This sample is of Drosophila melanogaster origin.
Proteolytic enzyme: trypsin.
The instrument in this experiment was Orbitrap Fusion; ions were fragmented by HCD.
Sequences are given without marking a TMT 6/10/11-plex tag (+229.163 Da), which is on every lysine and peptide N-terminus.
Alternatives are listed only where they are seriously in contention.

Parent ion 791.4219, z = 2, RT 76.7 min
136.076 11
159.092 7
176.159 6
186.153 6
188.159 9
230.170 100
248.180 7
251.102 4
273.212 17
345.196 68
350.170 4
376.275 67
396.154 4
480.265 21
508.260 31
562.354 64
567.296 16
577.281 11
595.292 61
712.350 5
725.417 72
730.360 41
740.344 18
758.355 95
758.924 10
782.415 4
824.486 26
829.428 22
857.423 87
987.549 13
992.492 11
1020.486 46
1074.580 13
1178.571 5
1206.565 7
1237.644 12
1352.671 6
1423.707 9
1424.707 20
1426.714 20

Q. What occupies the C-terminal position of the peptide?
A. K, that is, lysine.

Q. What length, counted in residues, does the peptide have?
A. Its length is 8 residues.

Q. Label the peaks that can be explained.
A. {"intact tag": 230.170, "b4": 758.355, "b5": 857.423, "y3": 725.417, "b1": 345.196, "y1": 376.275, "y2": 562.354, "b3": 595.292, "b6": 1020.486, "a4": 730.360, "b2": 508.260, "y4": 824.486, "a5": 829.428, "a2": 480.265, "b4-H2O": 740.344, "a3": 567.296, "y6": 1074.580, "y5": 987.549, "y7": 1237.644, "a6": 992.492, "imm. Y": 136.076, "b3-H2O": 577.281, "imm. W": 159.092, "b7": 1206.565, "a7": 1178.571, "YS internal": 251.102, "SYV internal": 350.170, "parent-H2O^2": 782.415}

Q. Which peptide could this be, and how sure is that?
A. DYSYVYWK
Chance of being right: 99%
Other contenders: n/a

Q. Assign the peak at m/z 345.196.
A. m/z 345.196: b1, the first residue (D), charge 1+.

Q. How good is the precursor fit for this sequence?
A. We calculate m/z 791.4213, so the error is +0.7 ppm.

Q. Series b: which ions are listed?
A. b1, b2, b3, b4, b5, b6 and b7.

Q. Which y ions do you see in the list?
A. y1, y2, y3, y4, y5, y6 and y7.